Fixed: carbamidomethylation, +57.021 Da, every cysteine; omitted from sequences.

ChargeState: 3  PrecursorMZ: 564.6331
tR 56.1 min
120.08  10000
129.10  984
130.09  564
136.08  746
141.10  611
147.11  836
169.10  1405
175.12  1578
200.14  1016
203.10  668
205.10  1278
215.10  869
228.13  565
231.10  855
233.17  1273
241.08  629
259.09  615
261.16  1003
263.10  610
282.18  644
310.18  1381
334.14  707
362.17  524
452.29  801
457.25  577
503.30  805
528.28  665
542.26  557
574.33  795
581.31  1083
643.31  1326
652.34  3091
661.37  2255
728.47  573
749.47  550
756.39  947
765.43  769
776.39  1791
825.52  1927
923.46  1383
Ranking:
1. NLEQGIIFDSAQTVR via the M+1 peak (prob. 0.90)
Modifications: none | Cleavages seen: 8 of 14 | Precursor neutral mass: 1690.877 Da (M+1 peak) | Residues whose order the peaks leave open: N1-L2, E3-G5, Q12-V14
Annotation:
120.08  10000 "imm F"
129.10  984 "unknown"
130.09  564 "unknown"
136.08  746 "unknown"
141.10  611 "unknown"
147.11  836 "unknown"
169.10  1405 "unknown"
175.12  1578 "y1"
200.14  1016 "a2"
203.10  668 "unknown"
205.10  1278 "unknown"
215.10  869 "unknown"
228.13  565 "b2"
231.10  855 "unknown"
233.17  1273 "unknown"
241.08  629 "unknown"
259.09  615 "unknown"
261.16  1003 "unknown"
263.10  610 "internal FD"
282.18  644 "unknown"
310.18  1381 "unknown"
334.14  707 "unknown"
362.17  524 "unknown"
452.29  801 "unknown"
457.25  577 "unknown"
503.30  805 "y4"
528.28  665 "unknown"
542.26  557 "b5"
574.33  795 "y5"
581.31  1083 "unknown"
643.31  1326 "unknown"
652.34  3091 "unknown"
661.37  2255 "y6"
728.47  573 "unknown"
749.47  550 "unknown"
756.39  947 "unknown"
765.43  769 "unknown"
776.39  1791 "y7"
825.52  1927 "unknown"
923.46  1383 "y8"
Likely interfering peptide: VDFIAASFTR, 2+, precursor 563.80. Ions: 215.10 [b2]; 362.17 [b3]; 581.31 [y5]; 652.34 [y6]; 765.43 [y7]

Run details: Experimental condition: material: cell pellet. Peptides were produced with trypsin as the protease. The instrument in this experiment was Q Exactive.